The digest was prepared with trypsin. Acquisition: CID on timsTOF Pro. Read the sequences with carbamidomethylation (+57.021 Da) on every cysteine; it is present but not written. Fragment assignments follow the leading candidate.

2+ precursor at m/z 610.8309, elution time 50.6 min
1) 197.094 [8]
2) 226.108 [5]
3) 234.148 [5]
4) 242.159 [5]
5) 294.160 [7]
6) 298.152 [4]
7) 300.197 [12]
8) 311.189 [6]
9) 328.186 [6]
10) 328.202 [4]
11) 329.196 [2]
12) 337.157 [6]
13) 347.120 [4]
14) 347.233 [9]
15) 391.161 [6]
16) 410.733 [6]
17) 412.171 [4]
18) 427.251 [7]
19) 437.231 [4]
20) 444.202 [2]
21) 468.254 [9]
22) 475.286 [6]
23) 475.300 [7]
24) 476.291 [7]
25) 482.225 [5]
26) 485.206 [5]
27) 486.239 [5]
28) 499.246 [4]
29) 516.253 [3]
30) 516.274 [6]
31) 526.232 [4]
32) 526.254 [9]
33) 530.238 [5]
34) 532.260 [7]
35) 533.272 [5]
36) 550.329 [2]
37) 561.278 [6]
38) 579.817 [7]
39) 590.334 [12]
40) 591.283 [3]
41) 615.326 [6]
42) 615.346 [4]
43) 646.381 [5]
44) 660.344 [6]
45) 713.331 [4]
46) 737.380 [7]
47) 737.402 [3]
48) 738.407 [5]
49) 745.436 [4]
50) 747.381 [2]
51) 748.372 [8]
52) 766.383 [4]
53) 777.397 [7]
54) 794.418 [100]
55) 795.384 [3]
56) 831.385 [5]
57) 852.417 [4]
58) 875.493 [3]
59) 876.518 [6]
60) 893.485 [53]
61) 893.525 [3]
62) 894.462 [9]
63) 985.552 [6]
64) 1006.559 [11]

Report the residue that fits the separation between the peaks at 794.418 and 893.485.
For a gap of 99.067, the match is valine (V), with residue mass 99.068.

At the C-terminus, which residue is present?
Lysine (K)

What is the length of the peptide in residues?
Residues: 11.

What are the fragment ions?
197.094	b2-H2O+
234.148	y2+
300.197	a3+
328.186	b3+
347.233	y3+
391.161	internal FDQ
427.251	b4+
475.286	y4+
737.380	y6+
794.418	y7+
893.485	y8+
1006.559	y9+

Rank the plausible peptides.
(ac)-TAIVGFDQLSK, firm, 99%

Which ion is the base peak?
Ion: y7+. m/z: 794.418. Corresponds to the last 7 residues (GFDQLSK), charge 1+.

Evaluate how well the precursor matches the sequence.
Calculation gives m/z 610.8297, hence an error of +2.0 ppm.

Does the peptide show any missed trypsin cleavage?
There are none.

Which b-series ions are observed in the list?
b3 and b4.